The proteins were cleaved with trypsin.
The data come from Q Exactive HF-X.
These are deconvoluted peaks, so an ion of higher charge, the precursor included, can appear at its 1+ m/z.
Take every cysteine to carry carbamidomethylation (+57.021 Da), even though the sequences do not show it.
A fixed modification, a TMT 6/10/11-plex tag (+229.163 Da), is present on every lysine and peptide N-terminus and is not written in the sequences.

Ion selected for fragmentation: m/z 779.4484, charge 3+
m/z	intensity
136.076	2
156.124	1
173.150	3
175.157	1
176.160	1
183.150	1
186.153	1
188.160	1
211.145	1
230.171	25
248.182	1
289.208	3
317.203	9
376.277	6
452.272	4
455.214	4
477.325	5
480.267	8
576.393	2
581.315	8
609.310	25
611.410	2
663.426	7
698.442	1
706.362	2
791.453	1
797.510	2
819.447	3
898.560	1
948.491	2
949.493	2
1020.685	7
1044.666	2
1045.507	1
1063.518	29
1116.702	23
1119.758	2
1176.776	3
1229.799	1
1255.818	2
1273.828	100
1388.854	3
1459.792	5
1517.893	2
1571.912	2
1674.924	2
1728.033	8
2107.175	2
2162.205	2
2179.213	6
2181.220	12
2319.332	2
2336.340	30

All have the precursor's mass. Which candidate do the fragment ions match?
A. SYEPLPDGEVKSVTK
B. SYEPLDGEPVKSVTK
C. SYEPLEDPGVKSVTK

C, i.e. SYEPLEDPGVKSVTK.

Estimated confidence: firm
Matched peaks:
136.076: imm(Y)
183.150: int. PL-CO
211.145: int. PL
230.171: tag ion
289.208: a1
317.203: b1
376.277: y1
452.272: a2
455.214: int. PLED
477.325: y2
480.267: b2
576.393: y3
581.315: a3
609.310: b3
611.410: int. PGVK
663.426: y4
698.442: int. PGVKS
706.362: b4
791.453: a5
797.510: int. PGVKSV
819.447: b5
948.491: b6
1020.685: y5
1045.507: b7-H2O
1063.518: b7
1119.758: y6
1176.776: y7
1255.818: y8-H2O
1273.828: y8
1388.854: y9
1517.893: y10
1728.033: y12
2336.340: precursor